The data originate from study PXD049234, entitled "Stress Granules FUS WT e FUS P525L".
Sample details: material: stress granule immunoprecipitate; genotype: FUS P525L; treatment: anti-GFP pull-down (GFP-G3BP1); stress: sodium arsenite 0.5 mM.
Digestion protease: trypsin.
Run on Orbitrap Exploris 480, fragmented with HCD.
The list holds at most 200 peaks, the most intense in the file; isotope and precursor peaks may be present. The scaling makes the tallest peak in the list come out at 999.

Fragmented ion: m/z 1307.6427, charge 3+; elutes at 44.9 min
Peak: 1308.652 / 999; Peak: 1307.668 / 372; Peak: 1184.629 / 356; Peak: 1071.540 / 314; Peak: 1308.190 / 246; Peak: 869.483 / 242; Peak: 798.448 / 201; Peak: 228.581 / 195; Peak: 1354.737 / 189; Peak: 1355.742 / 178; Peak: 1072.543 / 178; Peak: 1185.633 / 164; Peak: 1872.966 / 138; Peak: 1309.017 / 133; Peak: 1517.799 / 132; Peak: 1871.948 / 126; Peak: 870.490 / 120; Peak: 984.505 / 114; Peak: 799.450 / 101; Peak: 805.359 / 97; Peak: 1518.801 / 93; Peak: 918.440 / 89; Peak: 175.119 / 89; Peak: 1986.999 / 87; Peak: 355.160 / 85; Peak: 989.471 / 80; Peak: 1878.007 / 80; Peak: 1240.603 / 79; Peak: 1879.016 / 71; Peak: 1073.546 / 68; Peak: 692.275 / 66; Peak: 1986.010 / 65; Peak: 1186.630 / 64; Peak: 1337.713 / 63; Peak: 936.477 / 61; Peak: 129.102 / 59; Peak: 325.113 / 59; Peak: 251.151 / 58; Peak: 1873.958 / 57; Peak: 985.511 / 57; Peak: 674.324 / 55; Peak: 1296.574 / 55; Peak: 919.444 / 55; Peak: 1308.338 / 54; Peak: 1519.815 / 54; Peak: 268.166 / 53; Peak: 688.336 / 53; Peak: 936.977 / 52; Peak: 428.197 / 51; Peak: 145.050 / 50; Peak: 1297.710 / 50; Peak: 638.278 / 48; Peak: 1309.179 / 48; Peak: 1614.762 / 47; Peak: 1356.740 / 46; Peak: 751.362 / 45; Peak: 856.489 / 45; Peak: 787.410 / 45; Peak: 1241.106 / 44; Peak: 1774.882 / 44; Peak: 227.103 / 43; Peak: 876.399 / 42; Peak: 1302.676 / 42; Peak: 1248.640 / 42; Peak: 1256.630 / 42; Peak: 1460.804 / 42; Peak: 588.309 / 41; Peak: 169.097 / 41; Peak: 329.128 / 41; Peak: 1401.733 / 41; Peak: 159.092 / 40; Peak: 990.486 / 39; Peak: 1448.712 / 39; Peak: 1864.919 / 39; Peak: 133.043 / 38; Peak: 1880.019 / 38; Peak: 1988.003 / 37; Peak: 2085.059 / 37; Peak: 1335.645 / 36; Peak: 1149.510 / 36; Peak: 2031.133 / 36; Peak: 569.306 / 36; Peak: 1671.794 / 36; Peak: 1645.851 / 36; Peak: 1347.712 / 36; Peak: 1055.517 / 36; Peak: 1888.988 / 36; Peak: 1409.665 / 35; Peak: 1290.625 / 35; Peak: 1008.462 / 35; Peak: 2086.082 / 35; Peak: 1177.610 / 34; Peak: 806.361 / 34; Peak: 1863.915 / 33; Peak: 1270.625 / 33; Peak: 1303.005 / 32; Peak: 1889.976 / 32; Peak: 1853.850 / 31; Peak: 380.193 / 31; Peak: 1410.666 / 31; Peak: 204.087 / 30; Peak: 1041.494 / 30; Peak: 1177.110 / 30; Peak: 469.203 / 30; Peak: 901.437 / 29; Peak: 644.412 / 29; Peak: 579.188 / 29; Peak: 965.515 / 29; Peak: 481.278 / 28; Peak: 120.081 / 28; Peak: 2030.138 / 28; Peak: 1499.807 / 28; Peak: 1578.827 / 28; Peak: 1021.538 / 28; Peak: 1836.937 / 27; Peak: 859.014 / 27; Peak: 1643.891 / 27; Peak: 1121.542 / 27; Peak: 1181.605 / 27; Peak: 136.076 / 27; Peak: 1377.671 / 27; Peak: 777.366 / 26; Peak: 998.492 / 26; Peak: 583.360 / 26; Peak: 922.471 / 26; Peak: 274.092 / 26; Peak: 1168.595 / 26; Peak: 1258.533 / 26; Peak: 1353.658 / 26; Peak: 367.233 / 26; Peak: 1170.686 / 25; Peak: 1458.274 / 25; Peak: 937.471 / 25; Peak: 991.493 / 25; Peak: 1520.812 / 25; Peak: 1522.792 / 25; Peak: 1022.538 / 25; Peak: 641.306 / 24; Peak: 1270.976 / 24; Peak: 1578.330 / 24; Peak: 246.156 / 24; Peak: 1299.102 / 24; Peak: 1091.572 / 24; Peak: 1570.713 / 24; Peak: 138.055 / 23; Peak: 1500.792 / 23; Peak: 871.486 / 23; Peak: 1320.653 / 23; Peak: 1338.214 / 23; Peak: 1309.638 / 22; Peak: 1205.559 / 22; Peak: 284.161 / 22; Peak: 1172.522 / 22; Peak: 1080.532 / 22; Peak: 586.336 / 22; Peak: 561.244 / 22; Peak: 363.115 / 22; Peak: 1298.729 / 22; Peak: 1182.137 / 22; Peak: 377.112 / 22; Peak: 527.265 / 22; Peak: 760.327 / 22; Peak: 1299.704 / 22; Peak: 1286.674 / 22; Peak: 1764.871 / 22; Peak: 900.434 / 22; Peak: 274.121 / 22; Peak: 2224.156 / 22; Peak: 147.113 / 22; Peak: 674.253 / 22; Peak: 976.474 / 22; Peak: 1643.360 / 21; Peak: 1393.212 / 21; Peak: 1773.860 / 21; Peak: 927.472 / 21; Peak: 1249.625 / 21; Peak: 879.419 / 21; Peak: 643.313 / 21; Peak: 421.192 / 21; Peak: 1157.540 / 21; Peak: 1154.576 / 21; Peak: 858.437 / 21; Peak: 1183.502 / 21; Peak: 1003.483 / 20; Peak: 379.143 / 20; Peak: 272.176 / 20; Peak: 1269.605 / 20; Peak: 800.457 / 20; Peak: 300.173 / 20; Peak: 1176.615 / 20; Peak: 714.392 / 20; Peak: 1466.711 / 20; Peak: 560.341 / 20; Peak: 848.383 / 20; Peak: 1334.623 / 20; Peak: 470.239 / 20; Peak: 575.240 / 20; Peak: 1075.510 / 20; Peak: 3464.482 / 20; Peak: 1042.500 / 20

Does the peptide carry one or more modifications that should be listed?
Yes, this peptide carries carbamidomethylation on C3, carbamidomethylation on C10 and carbamidomethylation on C13.

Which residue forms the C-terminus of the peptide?
Arginine, written R.

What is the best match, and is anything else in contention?
AMC[+57.0215]TDLLLAC[+57.0215]FIC[+57.0215]PAVVNPEQYGIISDAPINEVAR
Chance of being right: 99%

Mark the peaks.
1184.629 y11
1071.540 y10
869.483 y8
798.448 y7
1354.737 y13
1355.742 y13 isotope
1072.543 y10 isotope
1185.633 y11 isotope
1872.966 y17 isotope
1517.799 y14
1871.948 y17
870.490 y8 isotope
984.505 y9
799.450 y7 isotope
805.359 b7
1518.801 y14 isotope
918.440 b8
175.119 y1
1986.999 y18 isotope
355.160 internal PEQ
989.471 b9
1073.546 y10 2nd isotope
692.275 b6
1986.010 y18
1186.630 y11 2nd isotope
1337.713 y13-NH3
936.477 y17 2+
1873.958 y17 2nd isotope
985.511 y9 isotope
1296.574 b11
919.444 b8 isotope
1519.815 y14 2nd isotope
268.166 internal PAV
936.977 y17 2+ isotope
428.197 internal C[+57.0215]PAV
1297.710 y12
1356.740 y13 2nd isotope
1774.882 y16
227.103 internal PE
1256.630 y23 2+
588.309 y5
169.097 internal PA
329.128 internal C[+57.0215]PA
133.043 immonium C(cam)
1988.003 y18 2nd isotope
2085.059 y19
1149.510 b10
1645.851 y15
1409.665 b12
1177.610 y22 2+ 2nd isotope
806.361 b7 isotope
1410.666 b12 isotope
1177.110 y22 2+ isotope
469.203 internal NPEQ
579.188 b5
481.278 internal PAVVN
120.081 immonium F
136.076 immonium Y
777.366 a7
367.233 internal PAVV
937.471 y17 2+ 2nd isotope
1520.812 y14 3rd isotope
246.156 y2
871.486 y8 2nd isotope
363.115 b3
377.112 internal C[+57.0215]TD
527.265 y10-H2O 2+
900.434 b8-H2O
274.121 internal IC[+57.0215]
927.472 y17-H2O 2+
421.192 internal C[+57.0215]FI
379.143 internal AC[+57.0215]F
800.457 y7 2nd isotope
1176.615 y22 2+
1466.711 y26 2+

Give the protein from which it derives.
GTPase-activating protein and VPS9 domain-containing protein 1 (GAPVD1, Q14C86), residues 304 to 338.

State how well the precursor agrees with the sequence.
Using the theoretical m/z of 1307.6400, one obtains an error of +2.1 ppm.